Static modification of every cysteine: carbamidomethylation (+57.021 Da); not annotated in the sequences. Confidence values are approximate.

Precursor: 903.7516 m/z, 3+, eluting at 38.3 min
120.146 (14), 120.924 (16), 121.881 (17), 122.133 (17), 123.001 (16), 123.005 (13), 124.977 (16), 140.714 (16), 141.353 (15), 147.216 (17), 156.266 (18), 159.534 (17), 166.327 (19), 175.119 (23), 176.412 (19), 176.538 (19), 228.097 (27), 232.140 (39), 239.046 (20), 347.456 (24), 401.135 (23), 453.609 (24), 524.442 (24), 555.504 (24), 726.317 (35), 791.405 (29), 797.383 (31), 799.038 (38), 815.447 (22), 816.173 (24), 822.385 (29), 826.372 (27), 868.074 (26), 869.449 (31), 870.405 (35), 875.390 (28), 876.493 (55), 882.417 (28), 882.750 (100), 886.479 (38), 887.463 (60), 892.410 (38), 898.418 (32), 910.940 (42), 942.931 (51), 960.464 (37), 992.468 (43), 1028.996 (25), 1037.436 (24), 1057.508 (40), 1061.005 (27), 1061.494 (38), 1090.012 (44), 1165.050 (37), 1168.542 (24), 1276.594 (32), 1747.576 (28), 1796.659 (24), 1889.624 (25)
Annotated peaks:
175.119 → y1 +R
232.140 → y2 +G
942.931 → y16^2+
992.468 → y17^2+ +V
1061.005 → y18^2+ +H
1168.542 → y21^2+ +GTG
726.317 → b9
910.940 → y16-64^2+
960.464 → y17-64^2+
1028.996 → y18-64^2+
228.097 → b3-18
882.417 → precursor-64^3+
Assignment: TGSAGGTGHVVEFCGEAIRDLSM[+15.9949]EGR
Certainty: 0.60
Alternative assignments: something else, 0.40
Measured neutral mass: 2708.233 Da

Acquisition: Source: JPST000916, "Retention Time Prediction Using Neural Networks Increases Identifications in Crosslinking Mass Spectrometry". The material is from Escherichia coli. Sample details: material: Fanconi anaemia monoubiquitin ligase complex; extract: SCX fractionation; fraction: SCX 17. Protease: trypsin. MS used: Q Exactive.